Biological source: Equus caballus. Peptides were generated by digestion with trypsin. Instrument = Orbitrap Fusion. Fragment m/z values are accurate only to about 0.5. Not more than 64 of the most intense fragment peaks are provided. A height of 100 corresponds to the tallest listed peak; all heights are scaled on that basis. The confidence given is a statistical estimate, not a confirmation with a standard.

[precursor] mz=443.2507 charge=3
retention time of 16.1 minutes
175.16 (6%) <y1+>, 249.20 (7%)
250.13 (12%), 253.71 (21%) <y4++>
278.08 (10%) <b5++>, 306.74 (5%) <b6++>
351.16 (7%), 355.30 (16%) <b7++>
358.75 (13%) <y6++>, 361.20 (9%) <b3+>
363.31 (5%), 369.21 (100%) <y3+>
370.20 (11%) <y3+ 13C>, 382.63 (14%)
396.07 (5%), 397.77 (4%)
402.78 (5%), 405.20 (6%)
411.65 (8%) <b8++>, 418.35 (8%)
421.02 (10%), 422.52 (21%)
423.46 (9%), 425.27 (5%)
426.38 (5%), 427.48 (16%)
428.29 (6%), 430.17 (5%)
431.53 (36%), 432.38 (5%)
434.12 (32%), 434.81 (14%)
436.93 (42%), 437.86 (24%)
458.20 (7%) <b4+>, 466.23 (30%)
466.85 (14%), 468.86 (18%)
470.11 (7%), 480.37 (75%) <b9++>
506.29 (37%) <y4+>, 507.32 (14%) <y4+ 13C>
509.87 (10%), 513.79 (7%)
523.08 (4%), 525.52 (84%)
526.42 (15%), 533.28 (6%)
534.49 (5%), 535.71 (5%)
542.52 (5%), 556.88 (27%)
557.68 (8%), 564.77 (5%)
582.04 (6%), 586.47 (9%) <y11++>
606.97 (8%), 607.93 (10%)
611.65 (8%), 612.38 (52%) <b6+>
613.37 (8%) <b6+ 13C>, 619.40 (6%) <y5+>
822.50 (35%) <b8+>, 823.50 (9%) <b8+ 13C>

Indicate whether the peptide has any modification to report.
No, there is none to report.

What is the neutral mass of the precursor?
The m/z less the proton mass (1.00728), all multiplied by 3, is 1326.730 Da.

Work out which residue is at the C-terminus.
Arginine (R).

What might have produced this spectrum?
RFGPPGPLHPPR
Estimated confidence: 99%

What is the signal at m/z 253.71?
The signal at m/z 253.71 corresponds to y4++, namely the last 4 residues (HPPR), charge 2+.

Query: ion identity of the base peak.
At m/z 369.21 the ion is y3+, which denotes the last 3 residues (PPR), charge 1+.

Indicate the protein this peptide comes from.
Inter-alpha-trypsin inhibitor heavy chain 4 (ITIH4, A0A3Q2H3F6), residues 727 to 738.